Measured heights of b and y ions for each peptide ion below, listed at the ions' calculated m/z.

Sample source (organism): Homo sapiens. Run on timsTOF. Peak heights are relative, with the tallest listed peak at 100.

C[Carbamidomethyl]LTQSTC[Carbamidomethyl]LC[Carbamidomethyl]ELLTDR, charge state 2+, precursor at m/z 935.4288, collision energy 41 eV
375.170 = 78 "b(3)"
391.194 = 100 "y(3)"
503.228 = 17 "b(4)"
590.260 = 47 "b(5)"
906.435 = 28 "y(7)"
1019.519 = 54 "y(8)"
1179.550 = 55 "y(9)"
1366.580 = 65 "b(11)"
1367.629 = 64 "y(11)"
1495.688 = 33 "y(12)"

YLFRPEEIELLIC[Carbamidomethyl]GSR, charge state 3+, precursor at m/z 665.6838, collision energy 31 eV
277.155 = 10 "b(2)"
296.647 = 38 "y(5)^2+"
319.172 = 26 "y(3)"
468.235 = 35 "b(7)^2+"
479.203 = 43 "y(4)"
580.324 = 15 "b(4)"
589.298 = 43 "b(9)^2+"
592.287 = 100 "y(5)"
645.840 = 26 "b(10)^2+"
702.382 = 16 "b(11)^2+"
705.371 = 32 "y(6)"
708.364 = 31 "y(12)^2+"
786.414 = 14 "y(13)^2+"
806.420 = 23 "b(6)"
818.455 = 25 "y(7)"
859.948 = 43 "y(14)^2+"
935.462 = 23 "b(7)"
947.498 = 25 "y(8)"
1048.546 = 16 "b(8)"
1060.582 = 14 "y(9)"
1177.589 = 14 "b(9)"
1290.673 = 26 "b(10)"
1403.757 = 13 "b(11)"
1415.720 = 31 "y(12)"

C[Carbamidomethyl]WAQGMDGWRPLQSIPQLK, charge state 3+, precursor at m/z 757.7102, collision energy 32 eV
260.197 = 64 "y(2)"
347.117 = 50 "b(2)"
418.154 = 63 "b(3)"
485.308 = 29 "y(4)"
546.213 = 68 "b(4)"
590.364 = 72 "y(10)^2+"
603.234 = 64 "b(5)"
624.755 = 42 "b(10)^2+"
683.404 = 61 "y(11)^2+"
685.424 = 23 "y(6)"
711.914 = 47 "y(12)^2+"
729.824 = 47 "b(12)^2+"
734.275 = 58 "b(6)"
769.428 = 48 "y(13)^2+"
793.853 = 45 "b(13)^2+"
813.483 = 30 "y(7)"
834.948 = 48 "y(14)^2+"
849.302 = 14 "b(7)"
863.459 = 76 "y(15)^2+"
906.323 = 18 "b(8)"
926.567 = 29 "y(8)"
927.488 = 100 "y(16)^2+"
963.007 = 53 "y(17)^2+"
1023.620 = 36 "y(9)"
1056.046 = 52 "y(18)^2+"
1092.403 = 31 "b(9)"

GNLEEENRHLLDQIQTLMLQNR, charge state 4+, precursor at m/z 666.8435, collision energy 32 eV
285.156 = 18 "b(3)"
289.162 = 50 "y(2)"
331.176 = 28 "y(5)^2+"
417.220 = 26 "y(3)"
471.717 = 61 "b(8)^2+"
530.305 = 66 "y(4)"
540.247 = 53 "b(9)^2+"
543.241 = 39 "b(5)"
653.331 = 37 "b(11)^2+"
661.345 = 80 "y(5)"
710.844 = 39 "b(12)^2+"
774.429 = 62 "y(6)"
774.874 = 100 "b(13)^2+"
831.416 = 58 "b(14)^2+"
875.477 = 40 "y(7)"
895.445 = 33 "b(15)^2+"
942.428 = 23 "b(8)"
945.969 = 38 "b(16)^2+"
1002.511 = 34 "b(17)^2+"
1003.535 = 8 "y(8)"
1068.031 = 25 "b(18)^2+"
1192.571 = 13 "b(10)"
1305.655 = 13 "b(11)"
1420.682 = 14 "b(12)"

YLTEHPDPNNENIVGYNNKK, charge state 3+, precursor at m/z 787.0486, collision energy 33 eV
275.208 = 53 "y(2)"
277.155 = 88 "b(2)"
362.193 = 69 "y(6)^2+"
378.202 = 28 "b(3)"
411.727 = 78 "y(7)^2+"
468.269 = 67 "y(8)^2+"
503.294 = 26 "y(4)"
525.291 = 73 "y(9)^2+"
591.265 = 50 "b(10)^2+"
644.304 = 22 "b(5)"
655.786 = 72 "b(11)^2+"
666.357 = 49 "y(5)"
712.807 = 30 "b(12)^2+"
723.378 = 59 "y(6)"
752.381 = 49 "y(13)^2+"
769.350 = 77 "b(13)^2+"
818.884 = 78 "b(14)^2+"
822.447 = 63 "y(7)"
856.384 = 24 "b(7)"
858.421 = 34 "y(15)^2+"
926.950 = 41 "y(16)^2+"
928.926 = 59 "b(16)^2+"
935.531 = 42 "y(8)"
985.948 = 82 "b(17)^2+"
991.472 = 100 "y(17)^2+"
1041.996 = 58 "y(18)^2+"
1049.574 = 32 "y(9)"
1067.479 = 21 "b(9)"
1178.616 = 19 "y(10)"
1181.522 = 45 "b(10)"
1310.565 = 26 "b(11)"
1424.608 = 24 "b(12)"
1537.692 = 52 "b(13)"

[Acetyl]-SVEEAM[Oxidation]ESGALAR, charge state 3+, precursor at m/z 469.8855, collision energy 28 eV
359.240 = 65 "y(3)"
461.227 = 100 "y(9)^2+"
590.269 = 52 "y(11)^2+"

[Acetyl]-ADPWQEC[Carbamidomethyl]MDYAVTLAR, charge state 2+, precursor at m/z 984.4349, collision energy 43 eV
246.156 = 24 "y(2)"
326.135 = 62 "b(3)"
359.240 = 39 "y(3)"
460.288 = 71 "y(4)"
512.214 = 56 "b(4)"
559.356 = 36 "y(5)"
630.393 = 61 "y(6)"
640.273 = 41 "b(5)"
769.315 = 47 "b(6)"
793.457 = 20 "y(7)"
908.484 = 100 "y(8)"
929.346 = 25 "b(7)"
1039.524 = 45 "y(9)"
1060.386 = 14 "b(8)"
1175.413 = 16 "b(9)"
1199.555 = 17 "y(10)"
1328.597 = 40 "y(11)"
1338.477 = 30 "b(10)"
1409.514 = 13 "b(11)"
1456.656 = 41 "y(12)"
1508.582 = 16 "b(12)"
1642.735 = 10 "y(13)"

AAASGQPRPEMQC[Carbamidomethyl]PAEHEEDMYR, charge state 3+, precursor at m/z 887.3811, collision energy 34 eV
486.231 = 64 "b(6)"
638.767 = 79 "y(10)^2+"
713.292 = 50 "y(5)"
739.385 = 100 "b(8)"
842.335 = 51 "y(6)"
979.394 = 68 "y(7)"
1180.496 = 65 "y(19)^2+"

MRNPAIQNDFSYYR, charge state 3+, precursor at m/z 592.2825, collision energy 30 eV
288.149 = 25 "b(2)"
338.182 = 81 "y(2)"
402.192 = 70 "b(3)"
501.246 = 40 "y(3)"
546.741 = 52 "y(8)^2+"
570.282 = 100 "b(5)"
588.278 = 59 "y(4)"
683.366 = 82 "b(6)"
735.346 = 39 "y(5)"
811.424 = 29 "b(7)"
822.400 = 26 "y(13)^2+"
850.373 = 15 "y(6)"
964.416 = 21 "y(7)"
1040.494 = 33 "b(9)"
1092.474 = 16 "y(8)"

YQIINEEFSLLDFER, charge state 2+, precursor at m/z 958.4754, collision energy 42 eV
292.129 = 74 "b(2)"
405.213 = 56 "b(3)"
518.297 = 100 "b(4)"
566.257 = 53 "y(4)"
679.341 = 20 "y(5)"
761.383 = 63 "b(6)"
890.425 = 66 "b(7)"
1026.526 = 31 "y(8)"
1284.611 = 34 "y(10)"
1398.654 = 34 "y(11)"

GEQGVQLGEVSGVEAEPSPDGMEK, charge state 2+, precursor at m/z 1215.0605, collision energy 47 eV
471.220 = 100 "b(5)"
860.382 = 55 "y(8)"
989.424 = 55 "y(9)"
997.495 = 52 "b(10)"
1240.617 = 94 "b(13)"